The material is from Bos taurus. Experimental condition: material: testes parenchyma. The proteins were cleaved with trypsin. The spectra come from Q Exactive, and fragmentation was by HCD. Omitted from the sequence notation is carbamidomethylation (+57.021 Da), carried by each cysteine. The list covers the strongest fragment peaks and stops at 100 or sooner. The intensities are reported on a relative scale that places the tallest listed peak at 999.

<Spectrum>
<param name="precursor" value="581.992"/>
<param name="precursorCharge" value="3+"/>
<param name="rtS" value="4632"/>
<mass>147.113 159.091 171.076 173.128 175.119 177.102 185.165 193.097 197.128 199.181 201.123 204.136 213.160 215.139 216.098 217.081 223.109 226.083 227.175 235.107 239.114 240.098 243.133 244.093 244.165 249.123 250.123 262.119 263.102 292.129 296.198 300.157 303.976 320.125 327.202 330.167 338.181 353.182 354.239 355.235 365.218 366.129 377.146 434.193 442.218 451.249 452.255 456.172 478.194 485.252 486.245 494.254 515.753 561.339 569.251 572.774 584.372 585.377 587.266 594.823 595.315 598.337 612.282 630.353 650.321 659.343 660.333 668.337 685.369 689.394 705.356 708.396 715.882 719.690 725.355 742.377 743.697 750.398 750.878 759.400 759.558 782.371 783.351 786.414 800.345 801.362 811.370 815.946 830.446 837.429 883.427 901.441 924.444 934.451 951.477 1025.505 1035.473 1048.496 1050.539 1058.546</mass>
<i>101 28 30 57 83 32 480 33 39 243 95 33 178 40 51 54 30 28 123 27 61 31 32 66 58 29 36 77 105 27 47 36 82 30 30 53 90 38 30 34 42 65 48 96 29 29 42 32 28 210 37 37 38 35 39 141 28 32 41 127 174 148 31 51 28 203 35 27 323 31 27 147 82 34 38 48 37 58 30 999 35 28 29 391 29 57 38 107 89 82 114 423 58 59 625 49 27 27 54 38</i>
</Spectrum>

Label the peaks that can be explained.
175.119 = y1; 594.823 = y10++; 659.343 = y11++; 715.882 = y12++; 759.400 = y13++; 815.946 = y14++; 227.175 = b2; 750.398 = y13-H2O++; 750.878 = y13-NH3++; 296.198 = b3-H2O; 199.181 = a2; 330.167 = int. SLE

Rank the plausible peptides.
LLSLELQEELSRTGR
Chance of being right: 99%
Probably co-isolated: GGFDTSLFYR, charge 2, m/z 581.78; its peaks: 262.119 = b3; 338.181 = y2; 377.146 = b4; 478.194 = b5; 485.252 = y3; 598.337 = y4; 685.369 = y5; 786.414 = y6; 901.441 = y7